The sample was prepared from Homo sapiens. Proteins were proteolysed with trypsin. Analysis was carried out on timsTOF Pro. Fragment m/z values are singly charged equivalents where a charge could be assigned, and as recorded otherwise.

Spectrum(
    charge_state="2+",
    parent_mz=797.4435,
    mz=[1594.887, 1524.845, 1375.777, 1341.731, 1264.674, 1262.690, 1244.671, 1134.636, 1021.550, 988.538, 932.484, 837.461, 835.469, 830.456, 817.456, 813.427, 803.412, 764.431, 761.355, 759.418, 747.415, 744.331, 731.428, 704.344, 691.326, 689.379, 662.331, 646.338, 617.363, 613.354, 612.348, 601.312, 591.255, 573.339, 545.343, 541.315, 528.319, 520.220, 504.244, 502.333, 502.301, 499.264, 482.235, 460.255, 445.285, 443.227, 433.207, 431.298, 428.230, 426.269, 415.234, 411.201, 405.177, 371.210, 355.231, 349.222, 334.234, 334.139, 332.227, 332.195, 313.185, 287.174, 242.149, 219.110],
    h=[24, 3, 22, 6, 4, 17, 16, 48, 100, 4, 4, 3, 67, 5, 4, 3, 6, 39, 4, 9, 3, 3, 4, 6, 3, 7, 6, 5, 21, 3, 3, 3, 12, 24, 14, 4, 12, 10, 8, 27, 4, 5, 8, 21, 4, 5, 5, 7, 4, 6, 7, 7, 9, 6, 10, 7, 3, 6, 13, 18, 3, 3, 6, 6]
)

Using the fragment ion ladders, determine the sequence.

Given a precursor m/z of 797.4435 and a charge of 2+, the neutral mass equals 1592.872 Da.

Reading the y ions from the C-terminus, with water plus a proton (19.018) as the start:
y ion 332.227: +313.209 = an unread stretch
y ion 431.298: +99.071 = V
y ion 502.333: +71.035 = A
y ion 617.363: +115.030 = D
y ion 764.431: +147.068 = F
y ion 835.469: +71.038 = A
y ion 1021.550: +186.081 = W
y ion 1134.636: +113.086 = L/I
y ion 1262.690: +128.054 = Q
y ion 1375.777: +113.087 = L/I
From the final y ion to the full peptide (MH+): 218.10 = a gap that fits A + F (order open)

b series | from N-terminus | start H+ (1.007):
b2 219.110: +218.103 = a gap that fits A + F (order open)
b3 332.195: +113.085 = L/I
b4 460.255: +128.060 = Q
b5 573.339: +113.084 = L/I
b6 759.418: +186.079 = W
b7 830.456: +71.038 = A

Combined: {218.103}LQLWAFDAV{313.209}. These steps give only the mass of each gap. Leu and Ile weigh the same, so both are written L.

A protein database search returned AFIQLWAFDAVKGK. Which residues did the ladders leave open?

- AF: calculated 218.106, observed 218.103
- KGK: calculated 313.211, observed 313.209
The whole peptide comes to 1592.871 Da, against 1592.872 measured.

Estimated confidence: 0.99
Matched peaks:
219.110	b2
242.149	internal IQ
332.195	b3
332.227	y3
334.139	internal AFD
371.210	internal LWA
405.177	internal AFDA
428.230	internal QLW
431.298	y4
433.207	internal FDAV
443.227	b4-NH3
460.255	b4
499.264	internal QLWA
502.301	internal FIQL
502.333	y5
520.220	internal WAFD
541.315	internal IQLW
545.343	a5
573.339	b5
617.363	y6
731.428	a6
759.418	b6
764.431	y7
813.427	b7-NH3
817.456	y8-H2O
830.456	b7
835.469	y8
1021.550	y9
1134.636	y10
1262.690	y11
1375.777	y12